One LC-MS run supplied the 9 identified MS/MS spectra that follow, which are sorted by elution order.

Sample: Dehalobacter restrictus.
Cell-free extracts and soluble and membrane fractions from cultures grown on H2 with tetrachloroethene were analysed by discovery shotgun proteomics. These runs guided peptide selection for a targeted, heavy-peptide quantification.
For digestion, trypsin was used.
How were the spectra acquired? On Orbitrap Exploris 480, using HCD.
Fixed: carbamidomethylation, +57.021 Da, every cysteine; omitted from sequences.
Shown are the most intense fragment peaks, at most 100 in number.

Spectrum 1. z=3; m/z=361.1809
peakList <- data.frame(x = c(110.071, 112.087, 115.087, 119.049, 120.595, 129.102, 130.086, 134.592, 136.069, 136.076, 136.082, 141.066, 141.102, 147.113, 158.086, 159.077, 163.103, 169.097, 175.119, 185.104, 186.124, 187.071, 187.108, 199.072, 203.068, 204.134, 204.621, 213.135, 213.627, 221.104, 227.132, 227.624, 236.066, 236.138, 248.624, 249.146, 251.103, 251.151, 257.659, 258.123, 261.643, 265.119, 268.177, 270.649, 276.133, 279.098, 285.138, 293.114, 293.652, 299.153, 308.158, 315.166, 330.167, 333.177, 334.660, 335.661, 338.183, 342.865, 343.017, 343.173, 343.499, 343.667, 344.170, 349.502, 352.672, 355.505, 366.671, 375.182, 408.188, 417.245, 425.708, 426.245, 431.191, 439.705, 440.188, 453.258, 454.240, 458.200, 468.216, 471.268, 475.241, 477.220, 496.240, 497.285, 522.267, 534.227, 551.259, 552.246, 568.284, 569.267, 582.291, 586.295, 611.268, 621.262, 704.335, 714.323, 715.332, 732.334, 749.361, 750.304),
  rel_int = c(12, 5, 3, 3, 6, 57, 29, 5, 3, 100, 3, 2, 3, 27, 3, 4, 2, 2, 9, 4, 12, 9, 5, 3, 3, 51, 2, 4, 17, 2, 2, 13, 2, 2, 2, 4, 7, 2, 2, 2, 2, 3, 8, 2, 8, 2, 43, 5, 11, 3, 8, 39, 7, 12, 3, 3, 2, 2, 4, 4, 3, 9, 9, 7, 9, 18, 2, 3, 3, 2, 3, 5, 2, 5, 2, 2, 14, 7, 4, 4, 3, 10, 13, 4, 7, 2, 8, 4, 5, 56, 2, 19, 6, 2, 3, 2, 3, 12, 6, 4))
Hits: {"KRGEDYEGK": "99%"}
Protein match: Dihydropteroate synthase (folP, A0A857DDS3) | Location: 399-407 | Taxon: Dehalobacter restrictus
Peak assignments: imm R-NH3 112.087 | y1-H2O 129.102 | y1-NH3 130.086 | b2-NH3++ 134.592 | imm Y 136.076 | y1 147.113 | y3-H2O++ 158.086 | internal-GE-CO 159.077 | b3-NH3++ 163.103 | y2-H2O 186.124 | internal-GE 187.071 | y2-NH3 187.108 | y2 204.134 | b4-H2O++ 227.132 | b4-NH3++ 227.624 | b4++ 236.138 | y4++ 248.624 | internal-DY-CO 251.103 | internal-YE-CO 265.119 | b2-NH3 268.177 | internal-DY 279.098 | b5-NH3++ 285.138 | internal-YE 293.114 | b5++ 293.652 | y3-H2O 315.166 | y3 333.177 | internal-RGE 343.173 | p-NH3+++ 355.505 | b6-NH3++ 366.671 | b6++ 375.182 | b7-NH3++ 431.191 | b7++ 439.705 | b4-H2O 453.258 | b4-NH3 454.240 | internal-RGED 458.200 | b8++ 468.216 | b4 471.268 | y8++ 477.220 | y4 496.240 | b5-H2O 568.284 | b5-NH3 569.267 | b5 586.295 | y5 611.268 | b6-NH3 732.334 | b6 749.361

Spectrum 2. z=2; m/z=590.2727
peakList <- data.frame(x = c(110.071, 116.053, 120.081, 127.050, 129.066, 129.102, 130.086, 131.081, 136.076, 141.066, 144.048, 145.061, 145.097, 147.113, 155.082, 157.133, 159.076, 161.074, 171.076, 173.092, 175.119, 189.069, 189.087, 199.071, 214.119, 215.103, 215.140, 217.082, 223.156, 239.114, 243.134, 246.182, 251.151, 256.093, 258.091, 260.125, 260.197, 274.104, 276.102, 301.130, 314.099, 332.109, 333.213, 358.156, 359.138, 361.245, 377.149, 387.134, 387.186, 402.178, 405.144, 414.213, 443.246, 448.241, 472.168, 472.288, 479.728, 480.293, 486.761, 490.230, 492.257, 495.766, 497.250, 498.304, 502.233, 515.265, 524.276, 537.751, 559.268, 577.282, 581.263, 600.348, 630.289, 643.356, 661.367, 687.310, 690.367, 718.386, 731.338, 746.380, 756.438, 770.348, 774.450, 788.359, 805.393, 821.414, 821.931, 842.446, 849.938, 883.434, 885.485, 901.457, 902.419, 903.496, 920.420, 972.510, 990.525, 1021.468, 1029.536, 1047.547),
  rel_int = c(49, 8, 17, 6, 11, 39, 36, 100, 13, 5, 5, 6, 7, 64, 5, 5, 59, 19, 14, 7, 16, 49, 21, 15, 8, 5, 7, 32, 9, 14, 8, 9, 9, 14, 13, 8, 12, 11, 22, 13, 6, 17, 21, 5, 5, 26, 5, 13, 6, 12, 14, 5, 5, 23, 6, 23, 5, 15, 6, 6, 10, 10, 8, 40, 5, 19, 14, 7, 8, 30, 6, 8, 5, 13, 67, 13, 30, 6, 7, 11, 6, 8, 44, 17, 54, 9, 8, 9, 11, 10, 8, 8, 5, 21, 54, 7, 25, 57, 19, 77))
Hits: {"SATDDLEDSVK": "99%"}
Protein match: Sec-independent protein translocase protein TatA (tatA, A0A857DKC9) | Location: 45-55 | Taxon: Dehalobacter restrictus
Peak assignments: y1-H2O 129.102 | y1-NH3 130.086 | a2 131.081 | b2-H2O 141.066 | y1 147.113 | b2 159.076 | y2 246.182 | b3 260.125 | internal-TDD-H2O 314.099 | internal-TDD 332.109 | y3 333.213 | y4 448.241 | b5-H2O 472.168 | y9-H2O++ 502.233 | y10-H2O++ 537.751 | y5-H2O 559.268 | y5 577.282 | p-H2O++ 581.263 | y6 690.367 | y7 805.393 | y8 920.420 | y9 1021.468
Probable second peptide in the scan: MGSEIYHTLK (2+), giving b2 189.069 | y2 260.197 | b3 276.102 | y3 361.245 | b4 405.144 | y4 498.304 | y5 661.367 | y6 774.450 | y7 903.496 | y8 990.525 | y9 1047.547

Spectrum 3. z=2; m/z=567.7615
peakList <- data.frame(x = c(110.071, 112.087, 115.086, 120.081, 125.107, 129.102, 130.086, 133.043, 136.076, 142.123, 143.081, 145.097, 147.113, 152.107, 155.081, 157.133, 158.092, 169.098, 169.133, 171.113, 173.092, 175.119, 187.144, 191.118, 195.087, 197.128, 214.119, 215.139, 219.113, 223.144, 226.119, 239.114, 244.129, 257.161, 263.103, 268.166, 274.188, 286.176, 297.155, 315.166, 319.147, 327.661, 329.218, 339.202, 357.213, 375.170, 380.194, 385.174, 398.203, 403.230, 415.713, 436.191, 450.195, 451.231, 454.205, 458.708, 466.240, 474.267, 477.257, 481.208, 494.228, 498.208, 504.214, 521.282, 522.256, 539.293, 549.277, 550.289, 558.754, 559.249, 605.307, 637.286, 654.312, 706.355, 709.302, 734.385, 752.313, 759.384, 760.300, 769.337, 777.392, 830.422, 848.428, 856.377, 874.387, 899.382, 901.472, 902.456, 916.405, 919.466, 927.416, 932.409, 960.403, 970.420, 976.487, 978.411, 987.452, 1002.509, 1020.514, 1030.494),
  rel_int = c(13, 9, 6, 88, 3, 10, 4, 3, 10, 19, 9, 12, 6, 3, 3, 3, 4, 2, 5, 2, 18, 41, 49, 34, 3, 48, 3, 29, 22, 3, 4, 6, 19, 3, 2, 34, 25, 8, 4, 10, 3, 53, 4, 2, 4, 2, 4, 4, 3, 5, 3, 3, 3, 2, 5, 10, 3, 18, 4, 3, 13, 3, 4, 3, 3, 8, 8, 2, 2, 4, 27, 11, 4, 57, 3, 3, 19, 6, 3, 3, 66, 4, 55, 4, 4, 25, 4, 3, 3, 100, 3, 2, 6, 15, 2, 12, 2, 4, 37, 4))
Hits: {"FAFDCYRR": "99%"}
Protein match: Pyruvate, phosphate dikinase (GQ588_03370, A0A857DGC1) | Location: 130-137 | Taxon: Dehalobacter restrictus
Peak assignments: imm R-NH3 112.087 | imm F 120.081 | imm C(cam) 133.043 | imm Y 136.076 | y1-NH3 158.092 | y1 175.119 | a2 191.118 | b2 219.113 | y4-NH3++ 319.147 | y4++ 327.661 | y5++ 385.174 | y6-NH3++ 450.195 | y6++ 458.708 | y3-NH3 477.257 | b4 481.208 | y7++ 494.228 | p-H2O++ 558.754 | p-NH3++ 559.249 | y4-NH3 637.286 | y4 654.312 | y5-NH3 752.313 | y5 769.337 | y6-NH3 899.382 | y6 916.405 | a7 932.409 | b7 960.403 | y7-NH3 970.420 | y7 987.452
Probable second peptide in the scan: ITAAATMAEVR (2+), giving b2 215.139 | y2 274.188 | b3 286.176 | b4 357.213 | y3 403.230 | y4 474.267 | y5 605.307 | y6 706.355 | y7 777.392 | y8 848.428 | y9 919.466 | y10 1020.514

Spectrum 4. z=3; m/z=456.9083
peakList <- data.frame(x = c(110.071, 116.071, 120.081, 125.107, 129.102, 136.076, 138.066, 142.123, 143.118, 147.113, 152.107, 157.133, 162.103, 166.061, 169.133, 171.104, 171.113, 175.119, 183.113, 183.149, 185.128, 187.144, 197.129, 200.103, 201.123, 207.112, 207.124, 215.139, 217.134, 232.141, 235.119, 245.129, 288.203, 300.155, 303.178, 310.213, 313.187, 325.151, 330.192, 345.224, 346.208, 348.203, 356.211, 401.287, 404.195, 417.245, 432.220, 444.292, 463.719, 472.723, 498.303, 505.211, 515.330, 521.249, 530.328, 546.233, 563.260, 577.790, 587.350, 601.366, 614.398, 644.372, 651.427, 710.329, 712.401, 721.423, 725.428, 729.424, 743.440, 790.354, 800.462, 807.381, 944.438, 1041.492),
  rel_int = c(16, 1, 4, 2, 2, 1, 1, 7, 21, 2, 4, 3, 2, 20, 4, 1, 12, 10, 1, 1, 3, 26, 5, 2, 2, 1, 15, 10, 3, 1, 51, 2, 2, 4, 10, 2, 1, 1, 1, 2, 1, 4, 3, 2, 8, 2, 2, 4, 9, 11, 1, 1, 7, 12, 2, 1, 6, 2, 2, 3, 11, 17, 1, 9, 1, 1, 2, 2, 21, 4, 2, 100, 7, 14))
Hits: {"LTIPHPFMEQR": "99%"}
Protein match: 2-amino-4-hydroxy-6-hydroxymethyldihydropteridine diphosphokinase (folK, A0A857DGN1) | Location: 110-120 | Taxon: Dehalobacter restrictus
Peak assignments: imm H 110.071 | imm F 120.081 | y1 175.119 | a2 187.144 | b2-H2O 197.129 | internal-PH-CO 207.124 | b2 215.139 | internal-PF-CO 217.134 | internal-PH 235.119 | internal-PF 245.129 | y2 303.178 | b3-H2O 310.213 | internal-IPH 348.203 | y6++ 404.195 | y3 432.220 | y7-H2O++ 463.719 | y7++ 472.723 | internal-PFME 505.211 | y8++ 521.249 | y4-NH3 546.233 | y4 563.260 | y9++ 577.790 | y5 710.329 | y6-NH3 790.354 | y6 807.381 | y7 944.438 | y8 1041.492

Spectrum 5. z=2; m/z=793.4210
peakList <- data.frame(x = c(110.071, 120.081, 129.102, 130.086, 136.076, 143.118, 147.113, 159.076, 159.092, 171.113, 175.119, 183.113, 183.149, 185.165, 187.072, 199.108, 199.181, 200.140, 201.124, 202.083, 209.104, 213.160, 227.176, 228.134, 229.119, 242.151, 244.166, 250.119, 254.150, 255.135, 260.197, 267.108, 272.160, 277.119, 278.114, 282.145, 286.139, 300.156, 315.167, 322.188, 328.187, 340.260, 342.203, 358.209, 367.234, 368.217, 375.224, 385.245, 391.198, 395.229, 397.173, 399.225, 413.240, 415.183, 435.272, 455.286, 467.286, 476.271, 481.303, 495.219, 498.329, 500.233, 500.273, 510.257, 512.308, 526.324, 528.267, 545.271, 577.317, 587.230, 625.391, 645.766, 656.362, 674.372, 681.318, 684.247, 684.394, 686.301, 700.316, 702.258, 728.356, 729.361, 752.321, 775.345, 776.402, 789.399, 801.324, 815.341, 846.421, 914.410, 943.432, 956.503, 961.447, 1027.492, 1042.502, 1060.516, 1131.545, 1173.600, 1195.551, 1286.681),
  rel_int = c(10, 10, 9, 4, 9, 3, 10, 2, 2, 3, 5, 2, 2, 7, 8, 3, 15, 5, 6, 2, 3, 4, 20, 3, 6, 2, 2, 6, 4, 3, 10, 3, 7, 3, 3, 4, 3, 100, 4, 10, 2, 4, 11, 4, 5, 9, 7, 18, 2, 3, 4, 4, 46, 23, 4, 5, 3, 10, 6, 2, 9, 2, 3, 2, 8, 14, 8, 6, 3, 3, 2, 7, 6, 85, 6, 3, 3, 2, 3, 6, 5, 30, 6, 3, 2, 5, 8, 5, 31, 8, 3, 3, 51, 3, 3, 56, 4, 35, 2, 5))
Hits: {"ADLLLVDGDPTTDIK": "99%"}
Protein match: Amidohydrolase family protein (GQ588_06805, A0A857DLQ2) | Location: 256-270 | Taxon: Dehalobacter restrictus
Peak assignments: y1-H2O 129.102 | y1-NH3 130.086 | y1 147.113 | a2 159.076 | internal-PT-CO 171.113 | internal-LV-CO 185.165 | b2 187.072 | internal-PT 199.108 | internal-LL-CO 199.181 | internal-DL-CO 201.124 | internal-LV 213.160 | internal-LL 227.176 | internal-DL 229.119 | y2 260.197 | a3 272.160 | b3-H2O 282.145 | b3 300.156 | internal-LVD 328.187 | internal-LLL 340.260 | internal-DLL 342.203 | y3 375.224 | a4 385.245 | b4-H2O 395.229 | b4 413.240 | internal-DPTT 415.183 | internal-DLLL 455.286 | y4 476.271 | a5 498.329 | b5 526.324 | internal-PTTDI 528.267 | y5 577.317 | b6 625.391 | y6-H2O 656.362 | y6 674.372 | y7 789.399 | y8 846.421 | y9-H2O 943.432 | y9 961.447 | y10-H2O 1042.502 | y10 1060.516 | y11 1173.600 | y12 1286.681

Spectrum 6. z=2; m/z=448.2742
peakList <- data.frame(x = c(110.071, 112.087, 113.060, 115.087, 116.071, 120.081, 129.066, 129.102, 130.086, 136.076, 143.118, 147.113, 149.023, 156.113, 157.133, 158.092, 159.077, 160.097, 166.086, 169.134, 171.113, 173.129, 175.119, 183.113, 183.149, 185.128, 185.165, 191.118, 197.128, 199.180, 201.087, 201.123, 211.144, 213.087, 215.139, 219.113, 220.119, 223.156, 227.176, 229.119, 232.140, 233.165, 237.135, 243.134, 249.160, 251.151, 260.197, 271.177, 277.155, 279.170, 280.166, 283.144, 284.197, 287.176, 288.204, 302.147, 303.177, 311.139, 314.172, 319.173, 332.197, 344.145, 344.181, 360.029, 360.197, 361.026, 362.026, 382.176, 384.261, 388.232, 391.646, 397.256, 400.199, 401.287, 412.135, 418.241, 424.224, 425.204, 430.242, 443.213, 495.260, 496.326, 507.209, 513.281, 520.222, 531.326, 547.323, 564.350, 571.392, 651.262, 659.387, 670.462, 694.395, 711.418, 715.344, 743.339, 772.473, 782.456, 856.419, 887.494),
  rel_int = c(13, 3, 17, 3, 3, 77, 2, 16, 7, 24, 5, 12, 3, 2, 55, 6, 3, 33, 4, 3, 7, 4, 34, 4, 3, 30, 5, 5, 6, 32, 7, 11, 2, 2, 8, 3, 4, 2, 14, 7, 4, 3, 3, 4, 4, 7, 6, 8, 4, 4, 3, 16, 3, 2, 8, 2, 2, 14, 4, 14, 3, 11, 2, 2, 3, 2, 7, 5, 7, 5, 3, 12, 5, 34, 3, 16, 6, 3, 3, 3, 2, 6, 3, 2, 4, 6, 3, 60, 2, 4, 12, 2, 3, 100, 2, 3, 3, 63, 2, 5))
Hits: {"LAFYLLR": "99%"}
Protein match: Recombination protein RecR (recR, A0A857DEM9) | Location: 31-37 | Taxon: Dehalobacter restrictus
Peak assignments: imm R-NH3 112.087 | imm F 120.081 | imm Y 136.076 | a2 157.133 | y1-NH3 158.092 | y1 175.119 | b2 185.128 | internal-AF-CO 191.118 | internal-LL-CO 199.180 | internal-AF 219.113 | internal-LL 227.176 | internal-YL-CO 249.160 | y2-NH3 271.177 | internal-YL 277.155 | internal-FY-CO 283.144 | y2 288.204 | internal-FY 311.139 | b3 332.197 | internal-AFY 382.176 | y3-NH3 384.261 | y3 401.287 | internal-FYL 424.224 | b4 495.260 | y4-NH3 547.323 | y4 564.350 | y5-NH3 694.395 | y5 711.418 | y6 782.456

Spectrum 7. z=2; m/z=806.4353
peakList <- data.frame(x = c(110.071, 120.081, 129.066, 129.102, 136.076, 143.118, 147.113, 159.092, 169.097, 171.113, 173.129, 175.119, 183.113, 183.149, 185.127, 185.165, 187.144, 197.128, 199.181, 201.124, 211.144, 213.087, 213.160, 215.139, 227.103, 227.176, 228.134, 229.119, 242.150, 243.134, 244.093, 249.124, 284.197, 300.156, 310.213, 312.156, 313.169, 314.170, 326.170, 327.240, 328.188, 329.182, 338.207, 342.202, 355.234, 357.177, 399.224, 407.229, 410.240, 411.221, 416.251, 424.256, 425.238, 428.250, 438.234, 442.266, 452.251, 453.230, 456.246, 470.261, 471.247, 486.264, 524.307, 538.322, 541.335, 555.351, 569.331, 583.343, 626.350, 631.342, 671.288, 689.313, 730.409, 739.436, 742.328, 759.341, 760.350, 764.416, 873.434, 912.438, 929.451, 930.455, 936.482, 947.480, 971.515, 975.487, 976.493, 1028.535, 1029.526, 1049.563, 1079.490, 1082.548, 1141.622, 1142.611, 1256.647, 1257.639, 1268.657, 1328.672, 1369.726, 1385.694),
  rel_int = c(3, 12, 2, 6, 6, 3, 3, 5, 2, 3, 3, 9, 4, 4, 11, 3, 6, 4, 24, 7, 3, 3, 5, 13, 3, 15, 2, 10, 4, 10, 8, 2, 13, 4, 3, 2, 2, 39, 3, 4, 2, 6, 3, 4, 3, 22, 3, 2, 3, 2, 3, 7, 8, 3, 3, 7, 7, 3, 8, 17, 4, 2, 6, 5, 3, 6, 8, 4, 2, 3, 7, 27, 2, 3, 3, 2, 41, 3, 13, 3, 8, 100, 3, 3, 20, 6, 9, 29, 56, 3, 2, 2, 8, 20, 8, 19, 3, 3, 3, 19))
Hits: {"EILDLGPGSVVELDR": "90%"}
Protein match: Flagellar motor switch phosphatase FliY (fliY, A0A857DLH7) | Location: 336-350 | Taxon: Dehalobacter restrictus
Peak assignments: y1 175.119 | a2 215.139 | b2 243.134 | b3-H2O 338.207 | b4-H2O 453.230 | b4 471.247 | y9++ 486.264 | y5 631.342 | y6 730.409 | y9 971.515 | y10 1028.535 | y11 1141.622 | y12 1256.647 | y13 1369.726

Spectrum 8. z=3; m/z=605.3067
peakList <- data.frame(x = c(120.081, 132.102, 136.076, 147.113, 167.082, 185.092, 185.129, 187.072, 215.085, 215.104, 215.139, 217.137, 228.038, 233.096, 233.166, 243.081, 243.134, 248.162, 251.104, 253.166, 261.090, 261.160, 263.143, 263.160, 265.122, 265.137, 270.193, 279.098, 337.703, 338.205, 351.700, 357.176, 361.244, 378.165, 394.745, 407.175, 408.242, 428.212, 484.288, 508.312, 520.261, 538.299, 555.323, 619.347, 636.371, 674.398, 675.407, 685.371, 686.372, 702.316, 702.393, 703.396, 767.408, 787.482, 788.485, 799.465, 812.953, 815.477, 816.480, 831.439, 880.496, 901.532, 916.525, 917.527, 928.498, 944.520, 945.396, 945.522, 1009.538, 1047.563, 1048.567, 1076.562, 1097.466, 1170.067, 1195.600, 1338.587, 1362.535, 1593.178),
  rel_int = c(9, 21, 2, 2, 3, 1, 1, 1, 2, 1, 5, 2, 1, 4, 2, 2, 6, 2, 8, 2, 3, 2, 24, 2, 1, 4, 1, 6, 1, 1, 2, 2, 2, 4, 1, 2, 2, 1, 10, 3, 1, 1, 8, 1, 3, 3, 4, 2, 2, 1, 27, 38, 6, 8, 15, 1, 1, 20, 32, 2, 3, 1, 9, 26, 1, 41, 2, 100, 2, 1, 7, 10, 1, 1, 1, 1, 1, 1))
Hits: {"DYVLQDAEIMQFLTK": "90%"}
Protein match: Adenylosuccinate lyase (GQ588_05365, A0A857DIE7) | Location: 391-405 | Taxon: Dehalobacter restrictus
Peak assignments: imm F 120.081 | imm Y 136.076 | y1 147.113 | y2 248.162 | a2 251.104 | b2 279.098 | y3 361.244 | b3 378.165 | y4 508.312 | y5-NH3 619.347 | y5 636.371 | y6 767.408 | y7 880.496 | y8 1009.538 | y10 1195.600
Probable second peptide in the scan: LRVDAFLEML (2+), giving y1 132.102 | y2 263.143 | b2 270.193 | b4 484.288 | b5 555.323 | b6 702.393 | b7 815.477 | b8 944.520

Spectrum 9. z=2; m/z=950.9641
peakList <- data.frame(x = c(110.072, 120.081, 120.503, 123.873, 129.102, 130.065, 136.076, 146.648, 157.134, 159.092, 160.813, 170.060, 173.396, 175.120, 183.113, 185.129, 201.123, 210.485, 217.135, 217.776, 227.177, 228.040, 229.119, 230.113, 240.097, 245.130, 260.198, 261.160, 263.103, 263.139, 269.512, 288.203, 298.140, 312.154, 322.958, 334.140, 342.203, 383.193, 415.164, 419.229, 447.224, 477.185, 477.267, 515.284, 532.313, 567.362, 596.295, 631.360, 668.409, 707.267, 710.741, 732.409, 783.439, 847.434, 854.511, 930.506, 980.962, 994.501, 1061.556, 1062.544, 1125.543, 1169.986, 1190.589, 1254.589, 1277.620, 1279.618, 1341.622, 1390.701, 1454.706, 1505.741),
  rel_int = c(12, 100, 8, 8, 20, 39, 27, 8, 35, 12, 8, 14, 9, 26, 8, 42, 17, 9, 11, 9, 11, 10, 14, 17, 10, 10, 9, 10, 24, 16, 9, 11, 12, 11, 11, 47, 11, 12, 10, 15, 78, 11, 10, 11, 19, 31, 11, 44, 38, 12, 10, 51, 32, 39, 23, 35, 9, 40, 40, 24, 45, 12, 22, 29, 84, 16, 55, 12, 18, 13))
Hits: {"LAFDISEMFDTPVM[Oxidation]LR": "99%"}
Protein match: Indolepyruvate oxidoreductase subunit IorA (iorA, A0A857DFS6) | Location: 142-157 | Taxon: Dehalobacter restrictus
Peak assignments: imm F 120.081 | a2 157.134 | y1 175.120 | b2 185.129 | y2 288.203 | internal-AFD 334.140 | a4 419.229 | b4 447.224 | y5-CH4SO 567.362 | y5 631.360 | y6-CH4SO 668.409 | y6 732.409 | y7-CH4SO 783.439 | y7 847.434 | y8-CH4SO 930.506 | y8 994.501 | y9 1125.543 | y10-CH4SO 1190.589 | y10 1254.589 | y11-CH4SO 1277.620 | y11 1341.622 | y12-CH4SO 1390.701 | y12 1454.706 | y13-CH4SO 1505.741